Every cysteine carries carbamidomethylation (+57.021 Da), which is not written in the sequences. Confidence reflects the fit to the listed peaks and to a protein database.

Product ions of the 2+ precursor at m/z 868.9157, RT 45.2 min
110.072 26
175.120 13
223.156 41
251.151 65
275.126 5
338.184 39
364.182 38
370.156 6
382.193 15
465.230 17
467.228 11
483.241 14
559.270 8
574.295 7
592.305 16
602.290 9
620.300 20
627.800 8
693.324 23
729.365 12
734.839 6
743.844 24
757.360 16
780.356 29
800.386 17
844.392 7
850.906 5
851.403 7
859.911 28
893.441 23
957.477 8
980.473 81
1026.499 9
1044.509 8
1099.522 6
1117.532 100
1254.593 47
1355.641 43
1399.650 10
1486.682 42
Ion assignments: y9 at 1117.53 | y8 at 980.47 | b2 at 251.15 | y10 at 1254.59 | y11 at 1355.64 | y12 at 1486.68 | a2 at 223.16 | y2 at 338.18 | b3-H2O at 364.18 | y6 at 780.36 | p-H2O++ at 859.91 | imm. H at 110.07 | y12++ at 743.84 | y5 at 693.32 | y7 at 893.44 | b5 at 620.30 | b4-H2O at 465.23 | y13++ at 800.39 | a5 at 592.31 | b6 at 757.36 | b3 at 382.19 | b4 at 483.24 | y1 at 175.12 | a6 at 729.37 | y3 at 467.23 | b12 at 1399.65 | b9-H2O at 1026.50 | b5-H2O at 602.29 | b8 at 957.48 | y10++ at 627.80 | b9 at 1044.51 | y9++ at 559.27 | b7 at 844.39 | int. MTH at 370.16 | y12-H2O++ at 734.84 | y9-H2O at 1099.52 | int. HH at 275.13
Best candidate: HLMTHHSLSPEEYR
ID confidence: 0.99
Modifications: none | Chemical formula: C75H113N23O23S | Precursor mass error: +3.9 ppm | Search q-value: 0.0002 | Neutral mass: 1735.817 Da | Order taken from the database: P10-E11

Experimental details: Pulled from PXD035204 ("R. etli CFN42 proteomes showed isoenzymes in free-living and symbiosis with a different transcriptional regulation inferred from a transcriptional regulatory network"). The specimen is from Rhizobium etli CFN 42. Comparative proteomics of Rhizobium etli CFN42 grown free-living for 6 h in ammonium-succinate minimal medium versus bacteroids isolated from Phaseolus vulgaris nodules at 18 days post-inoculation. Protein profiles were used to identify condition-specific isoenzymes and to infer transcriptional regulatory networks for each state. Sample details: strain: CFN42; material: bacteroids from root nodules; setting: symbiosis with Phaseolus vulgaris; time: 18 days post-inoculation. The digest was prepared with trypsin. MS instrument: LTQ | fragmentation: HCD.